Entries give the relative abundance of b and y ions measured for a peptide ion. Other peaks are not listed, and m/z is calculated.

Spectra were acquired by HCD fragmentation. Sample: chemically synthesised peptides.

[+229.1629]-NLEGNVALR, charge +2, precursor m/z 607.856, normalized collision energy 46
175.119 (1000) "y1"
288.203 (90) "y2"
344.213 (600) "b1"
359.240 (90) "y3"
457.297 (350) "b2"
458.309 (120) "y4"
572.352 (30) "y5"
586.340 (370) "b3"
629.373 (260) "y6"
643.361 (400) "b4"
757.404 (980) "b5"
758.416 (390) "y7"
856.473 (130) "b6"
871.500 (70) "y8"
927.510 (40) "b7"

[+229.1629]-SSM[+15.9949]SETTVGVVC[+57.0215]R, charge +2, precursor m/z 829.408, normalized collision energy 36
175.119 (979) "y1"
317.202 (688) "b1"
335.150 (312) "y2"
404.234 (516) "b2"
434.218 (344) "y3"
533.286 (75) "y4"
551.270 (75) "b3"
554.277 (75) "y10(2+)"
590.308 (473) "y5"
689.376 (376) "y6"
767.344 (215) "b5"
790.424 (495) "y7"
868.392 (75) "b6"
891.472 (1000) "y8"
969.440 (194) "b7"
1020.514 (720) "y9"
1068.508 (75) "b8"
1107.546 (742) "y10"
1125.530 (409) "b9"
1224.598 (247) "b10"
1323.666 (161) "b11"
1341.614 (65) "y12"

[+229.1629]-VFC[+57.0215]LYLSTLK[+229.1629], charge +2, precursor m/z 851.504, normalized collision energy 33
329.239 (1000) "b1"
376.276 (870) "y1"
476.307 (380) "b2"
489.360 (250) "y2"
590.407 (300) "y3"
636.338 (510) "b3"
677.440 (620) "y4"
749.422 (470) "b4"
790.524 (480) "y5"
912.485 (590) "b5"
953.587 (470) "y6"
1025.569 (380) "b6"
1066.671 (170) "y7"
1112.601 (160) "b7"
1226.702 (300) "y8"
1326.733 (100) "b9"
1373.770 (590) "y9"

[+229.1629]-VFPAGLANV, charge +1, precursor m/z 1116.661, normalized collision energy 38
232.129 (30) "y2"
303.166 (10) "y3"
329.239 (1000) "b1"
476.307 (680) "b2"
573.360 (60) "b3"
641.362 (40) "y7"
644.397 (130) "b4"
701.418 (210) "b5"
788.430 (10) "y8"
814.502 (80) "b6"
885.540 (40) "b7"
999.582 (20) "b8"

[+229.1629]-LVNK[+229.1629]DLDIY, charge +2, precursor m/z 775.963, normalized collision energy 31
343.254 (80) "b1"
442.323 (40) "b2"
457.315 (20) "b4(2+)"
514.829 (280) "b5(2+)"
556.366 (20) "b3"
571.371 (50) "b6(2+)"
628.884 (1000) "b7(2+)"
685.426 (210) "b8(2+)"
995.561 (10) "y6"
1028.651 (20) "b5"
1109.604 (40) "y7"
1208.672 (50) "y8"

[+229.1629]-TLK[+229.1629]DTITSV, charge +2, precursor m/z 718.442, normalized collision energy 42
118.086 (20) "y1"
205.118 (100) "y2"
306.166 (20) "y3"
331.218 (220) "b1"
444.302 (110) "b2"
458.797 (1000) "b4(2+)"
509.321 (410) "b5(2+)"
565.863 (120) "b6(2+)"
616.387 (50) "b7(2+)"
659.903 (20) "b8(2+)"
916.587 (40) "b4"
992.583 (20) "y7"
1017.634 (20) "b5"
1105.667 (10) "y8"

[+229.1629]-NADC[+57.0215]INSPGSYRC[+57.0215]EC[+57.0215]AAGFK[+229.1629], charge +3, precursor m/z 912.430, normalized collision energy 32
344.213 (320) "b1"
376.276 (360) "y1"
415.250 (210) "b2"
523.344 (120) "y2"
530.277 (1000) "b3"
580.366 (300) "y3"
651.403 (200) "y4"
690.308 (290) "b4"
722.440 (130) "y5"
745.858 (110) "y10(2+)"
782.872 (190) "b12(2+)"
803.392 (310) "b5"
866.411 (360) "y13(2+)"
909.927 (250) "y14(2+)"
917.435 (290) "b6"
927.409 (190) "b14(2+)"
966.948 (320) "y15(2+)"
1004.467 (340) "b7"
1103.506 (720) "y17(2+)"
1106.972 (150) "b18(2+)"
1161.019 (120) "y18(2+)"
1196.538 (140) "y19(2+)"

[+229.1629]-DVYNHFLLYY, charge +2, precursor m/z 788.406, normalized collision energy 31
345.145 (50) "y2"
345.197 (10) "b1"
429.719 (990) "b5(2+)"
444.266 (20) "b2"
503.253 (1000) "b6(2+)"
559.795 (870) "b7(2+)"
607.329 (50) "b3"
616.337 (270) "b8(2+)"
697.869 (30) "b9(2+)"
721.372 (430) "b4"
858.431 (200) "b5"
1005.499 (60) "b6"
1118.583 (30) "b7"
1231.667 (10) "b8"

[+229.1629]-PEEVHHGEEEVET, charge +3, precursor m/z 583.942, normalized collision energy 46
120.066 (750) "y1"
249.108 (20) "y2"
411.221 (120) "b5(2+)"
456.266 (240) "b2"
479.751 (210) "b6(2+)"
508.262 (430) "b7(2+)"
572.783 (420) "b8(2+)"
585.308 (1000) "b3"
637.304 (320) "b9(2+)"
684.377 (890) "b4"
701.825 (90) "b10(2+)"
821.435 (910) "b5"
958.494 (20) "b6"

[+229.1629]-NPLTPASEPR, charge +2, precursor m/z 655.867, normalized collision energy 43
175.119 (310) "y1"
272.172 (1000) "y2"
344.213 (660) "b1"
441.266 (140) "b2"
554.350 (190) "b3"
655.398 (240) "b4"
656.336 (240) "y6"
757.384 (50) "y7"
823.488 (30) "b6"
870.468 (30) "y8"
910.520 (30) "b7"
967.521 (270) "y9"
1039.562 (40) "b8"

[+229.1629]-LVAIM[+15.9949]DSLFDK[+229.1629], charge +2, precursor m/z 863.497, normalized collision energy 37
343.254 (870) "b1"
376.276 (1000) "y1"
442.323 (730) "b2"
491.303 (220) "y2"
513.360 (860) "b3"
626.444 (420) "b4"
638.371 (280) "y3"
692.373 (20) "y10(2+)"
751.455 (110) "y4"
773.479 (20) "b5"
838.487 (440) "y5"
888.506 (70) "b6"
953.514 (170) "y6"
975.538 (30) "b7"
1088.622 (20) "b8"
1100.550 (30) "y7"
1213.634 (10) "y8"
1284.671 (30) "y9"
1350.718 (30) "b10"
1383.739 (10) "y10"

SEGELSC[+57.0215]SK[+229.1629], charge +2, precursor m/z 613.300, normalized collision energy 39
217.082 (360) "b2"
274.103 (290) "b3"
355.689 (30) "y4(2+)"
376.276 (230) "y1"
403.146 (170) "b4"
412.231 (10) "y5(2+)"
463.308 (480) "y2"
516.230 (20) "b5"
623.338 (540) "y3"
710.370 (1000) "y4"
823.455 (320) "y5"
952.497 (30) "y6"
1009.519 (70) "y7"